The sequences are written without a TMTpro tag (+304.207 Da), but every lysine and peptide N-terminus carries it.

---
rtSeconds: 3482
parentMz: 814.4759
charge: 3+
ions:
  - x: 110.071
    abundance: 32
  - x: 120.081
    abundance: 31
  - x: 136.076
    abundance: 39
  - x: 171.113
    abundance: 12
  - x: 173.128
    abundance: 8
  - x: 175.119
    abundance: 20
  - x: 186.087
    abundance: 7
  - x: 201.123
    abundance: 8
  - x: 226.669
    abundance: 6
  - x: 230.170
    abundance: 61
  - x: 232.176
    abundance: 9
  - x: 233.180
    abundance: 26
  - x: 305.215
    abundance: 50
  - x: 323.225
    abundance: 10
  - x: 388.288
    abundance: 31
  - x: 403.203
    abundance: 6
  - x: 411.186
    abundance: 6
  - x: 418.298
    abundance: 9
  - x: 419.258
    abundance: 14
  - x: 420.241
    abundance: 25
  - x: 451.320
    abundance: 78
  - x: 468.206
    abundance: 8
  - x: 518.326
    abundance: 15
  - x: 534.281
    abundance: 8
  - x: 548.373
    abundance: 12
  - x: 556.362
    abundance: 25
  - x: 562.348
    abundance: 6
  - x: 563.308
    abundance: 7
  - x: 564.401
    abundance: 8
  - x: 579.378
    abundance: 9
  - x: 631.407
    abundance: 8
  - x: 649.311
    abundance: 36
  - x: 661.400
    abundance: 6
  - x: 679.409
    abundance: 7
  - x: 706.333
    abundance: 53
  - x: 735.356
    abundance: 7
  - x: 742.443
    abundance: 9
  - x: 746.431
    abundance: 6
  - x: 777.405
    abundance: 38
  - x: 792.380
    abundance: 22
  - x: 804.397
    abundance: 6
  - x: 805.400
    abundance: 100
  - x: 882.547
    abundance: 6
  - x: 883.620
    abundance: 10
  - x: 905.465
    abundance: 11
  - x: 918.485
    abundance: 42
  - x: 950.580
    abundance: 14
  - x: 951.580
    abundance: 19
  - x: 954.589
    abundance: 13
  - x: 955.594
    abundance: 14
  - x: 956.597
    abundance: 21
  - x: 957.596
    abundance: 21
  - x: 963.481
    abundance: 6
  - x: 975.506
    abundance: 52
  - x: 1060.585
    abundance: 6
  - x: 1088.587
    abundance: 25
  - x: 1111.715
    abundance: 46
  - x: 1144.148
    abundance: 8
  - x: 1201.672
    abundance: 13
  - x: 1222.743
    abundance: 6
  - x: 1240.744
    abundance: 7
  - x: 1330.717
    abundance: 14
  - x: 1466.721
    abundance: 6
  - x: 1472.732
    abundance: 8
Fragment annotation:
| m/z | ion |
|---|---|
| 171.113 | int(IG) |
| 305.215 | tag ion |
| 420.241 | b1 |
| 451.320 | y1 |
| 534.281 | b2 |
| 556.362 | y4++ |
| 649.311 | b3 |
| 661.400 | int(PMK) |
| 706.333 | b4 |
| 777.405 | a5 |
| 805.400 | b5 |
| 883.620 | y2 |
| 918.485 | b6 |
| 975.506 | b7 |
| 1088.587 | b8 |
| 1111.715 | y4 |
| 1201.672 | b9 |
| 1222.743 | y5-H2O |
| 1330.717 | b10 |
Candidates, best first:
* DNN(deam)GVIGLLEPMKK	99%
Mods: deamidation on N3
Monoisotopic mass: 2440.4181 Da
Bond coverage: 12 of 13
Protein match: Regulator of chromosome condensation (RCC1, P18754)
Residues: 148-161
Organism: Homo sapiens
Observed mass: 2440.406 Da

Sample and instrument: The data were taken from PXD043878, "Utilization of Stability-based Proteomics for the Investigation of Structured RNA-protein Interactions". Sample species: Homo sapiens. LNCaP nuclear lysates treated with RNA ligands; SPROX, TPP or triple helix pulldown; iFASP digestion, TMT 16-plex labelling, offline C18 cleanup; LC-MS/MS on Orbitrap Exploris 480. The sample: strain: LNCaP; material: nuclear lysate. Protease: trypsin. Fragmentation was carried out by HCD, with Orbitrap Exploris 480 as the instrument.